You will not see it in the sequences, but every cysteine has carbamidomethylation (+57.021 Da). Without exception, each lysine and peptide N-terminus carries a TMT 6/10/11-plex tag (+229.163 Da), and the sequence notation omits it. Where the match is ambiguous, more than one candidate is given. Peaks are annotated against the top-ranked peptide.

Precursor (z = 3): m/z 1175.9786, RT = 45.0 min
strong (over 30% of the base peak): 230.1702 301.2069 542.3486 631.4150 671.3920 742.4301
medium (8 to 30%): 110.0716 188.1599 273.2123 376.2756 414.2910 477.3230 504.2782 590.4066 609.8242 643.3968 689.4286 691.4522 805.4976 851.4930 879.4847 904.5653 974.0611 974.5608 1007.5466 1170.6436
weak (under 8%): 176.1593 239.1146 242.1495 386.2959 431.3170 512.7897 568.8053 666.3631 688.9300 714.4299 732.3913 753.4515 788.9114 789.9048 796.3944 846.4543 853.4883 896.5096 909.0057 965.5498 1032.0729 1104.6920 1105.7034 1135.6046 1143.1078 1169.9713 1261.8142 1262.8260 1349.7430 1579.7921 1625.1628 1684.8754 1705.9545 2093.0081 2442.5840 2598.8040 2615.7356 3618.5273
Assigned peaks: {"y1 +K": 376.28, "y2 +T": 477.32, "y3 +L": 590.41, "y4 +T": 691.45, "y5 +N": 805.50, "y6 +V": 904.57, "y7 +K": 1261.81, "y7^2": 631.42, "y8^2 +D": 688.93, "y9^2 +E": 753.45, "y11^2 +AE": 853.49, "y13^2 +LQ": 974.06, "b1 +A": 301.21, "b2 +L": 414.29, "b3 +Q": 542.35, "b4 +E": 671.39, "b5 +A": 742.43, "b6 +H": 879.48, "b7 +Q": 1007.55, "b7^2": 504.28, "b8 +Q": 1135.60, "b10 +TL": 1349.74, "b12 +DD": 1579.79, "y12-NH3^2": 909.01, "y13-NH3^2": 965.55, "b9-H2O^2": 609.82, "b10-H2O^2": 666.36, "a1": 273.21, "a2": 386.30, "a4": 643.40, "a5": 714.43, "a6": 851.49, "parent-H2O^3": 1169.97, "int. LQ": 242.15, "Imm-H": 110.07, "cleaved tag": 230.17, "y13^2 M+1": 974.56, "y7 M+1": 1262.83}
Hits:
1) ALQEAHQQTLDDLQAEEDKVNTLTK [0.90]
Modified residues: only the fixed ones; Formula: C143[13C]12H256N37[15N]3O52; Mass error: +5.9 ppm; Share of listed intensity explained: 85%; Bond coverage: 20 of 24; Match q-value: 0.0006; Neutral mass: 3524.914 Da; Residues whose order the peaks leave open: T9-L10, L13-Q14, A15-E16

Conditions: Species sampled: Mus musculus. The sample: strain: C57BL/6 background; material: tibialis anterior muscle; health: mixed: healthy and Duchenne muscular dystrophy models; multiplexed genotypes: wild type, mdx, mdx52 (3 mice each); fraction: IEF fraction 53. Proteolysis was carried out with trypsin. Spectra from Q Exactive, fragmentation method HCD.